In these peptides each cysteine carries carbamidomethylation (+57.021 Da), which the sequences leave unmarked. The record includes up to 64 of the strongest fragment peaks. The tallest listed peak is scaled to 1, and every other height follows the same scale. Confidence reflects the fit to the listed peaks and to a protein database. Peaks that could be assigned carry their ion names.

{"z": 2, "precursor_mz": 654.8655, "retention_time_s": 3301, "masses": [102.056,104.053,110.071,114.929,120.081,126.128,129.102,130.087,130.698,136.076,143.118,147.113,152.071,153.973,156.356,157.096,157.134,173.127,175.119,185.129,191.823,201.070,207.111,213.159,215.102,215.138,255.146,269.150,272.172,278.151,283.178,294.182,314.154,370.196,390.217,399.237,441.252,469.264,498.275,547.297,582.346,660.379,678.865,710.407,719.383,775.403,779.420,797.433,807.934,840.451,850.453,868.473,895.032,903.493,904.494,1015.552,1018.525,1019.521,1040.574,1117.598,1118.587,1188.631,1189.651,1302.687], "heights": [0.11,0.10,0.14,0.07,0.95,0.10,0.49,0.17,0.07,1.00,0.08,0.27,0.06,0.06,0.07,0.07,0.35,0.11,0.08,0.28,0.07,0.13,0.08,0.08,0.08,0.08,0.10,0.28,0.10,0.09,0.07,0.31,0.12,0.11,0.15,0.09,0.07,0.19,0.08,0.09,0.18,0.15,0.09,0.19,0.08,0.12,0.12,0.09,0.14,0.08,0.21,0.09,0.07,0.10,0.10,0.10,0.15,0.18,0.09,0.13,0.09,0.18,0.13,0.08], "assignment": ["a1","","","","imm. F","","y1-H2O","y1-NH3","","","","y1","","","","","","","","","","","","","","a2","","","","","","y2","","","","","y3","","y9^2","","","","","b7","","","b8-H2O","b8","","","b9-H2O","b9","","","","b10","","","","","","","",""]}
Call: ELAPVSISAFFK, 98%
Mods: none | Bonds covered: 6 of 11 | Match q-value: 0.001 | Observed mass: 1307.716 Da | Order not fixed by the main ion series: E1-A3, P4-I7

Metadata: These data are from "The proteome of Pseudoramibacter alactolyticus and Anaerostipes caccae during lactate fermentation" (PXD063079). Species in the dataset: Anaerostipes caccae and Pseudoramibacter alactolyticus. Conditions of this sample: material: cells; time: mid-exponential phase. The protease here was trypsin. Instrument and fragmentation method: Q Exactive, HCD.